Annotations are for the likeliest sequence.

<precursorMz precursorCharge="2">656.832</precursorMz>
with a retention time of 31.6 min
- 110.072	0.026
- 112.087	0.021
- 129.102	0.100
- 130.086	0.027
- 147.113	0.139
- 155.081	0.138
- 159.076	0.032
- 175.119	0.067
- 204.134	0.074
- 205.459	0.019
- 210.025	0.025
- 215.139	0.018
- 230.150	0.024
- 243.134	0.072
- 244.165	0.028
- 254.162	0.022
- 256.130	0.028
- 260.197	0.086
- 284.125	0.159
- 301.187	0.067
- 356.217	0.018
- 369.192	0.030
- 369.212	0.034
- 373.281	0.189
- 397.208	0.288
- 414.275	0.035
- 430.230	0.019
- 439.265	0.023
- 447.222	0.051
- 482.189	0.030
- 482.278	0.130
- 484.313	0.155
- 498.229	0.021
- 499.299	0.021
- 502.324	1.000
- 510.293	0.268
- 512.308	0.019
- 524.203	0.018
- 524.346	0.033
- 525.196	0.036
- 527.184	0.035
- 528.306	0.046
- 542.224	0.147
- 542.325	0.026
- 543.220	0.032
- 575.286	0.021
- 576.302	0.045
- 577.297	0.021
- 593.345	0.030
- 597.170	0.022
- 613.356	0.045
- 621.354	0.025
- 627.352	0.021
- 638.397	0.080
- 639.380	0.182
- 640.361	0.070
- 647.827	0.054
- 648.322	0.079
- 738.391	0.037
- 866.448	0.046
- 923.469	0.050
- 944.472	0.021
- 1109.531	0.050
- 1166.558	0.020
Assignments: {"147.113": "y1 +K", "204.134": "y2 +G", "447.222": "y4 +GE[+57.0215]", "575.286": "y5 +Q", "944.472": "y8 +QQL", "254.162": "b2 +RP", "369.192": "b3 +D", "738.391": "b6 +QQL", "866.448": "b7 +Q", "923.469": "b8 +G", "1109.531": "b9 +E[+57.0215]", "1166.558": "b10 +G", "129.102": "y1-H2O", "130.086": "y1-NH3", "647.827": "prec-H2O²⁺", "648.322": "prec-NH3²⁺", "112.087": "Imm-R-NH3"}
Potential peptides:
1. RPDQQLQGE[+57.0215]GK | 90%
Mods: carbamidomethylation on E9
Molecular formula: C53H89N19O20
Calculated monoisotopic mass: 1311.6531 Da
Intensity explained: 18%
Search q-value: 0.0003
From protein: SERPINE1 mRNA-binding protein 1 (SERBP1, Q8NC51)
Location: 112-122
Organism: Homo sapiens
Order not shown by the fragments: R1-P2, Q4-L6

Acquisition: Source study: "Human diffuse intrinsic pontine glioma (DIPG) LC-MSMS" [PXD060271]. Source organism: Homo sapiens. Protein cleavage by trypsin. Run on Q Exactive HF, fragmented with HCD.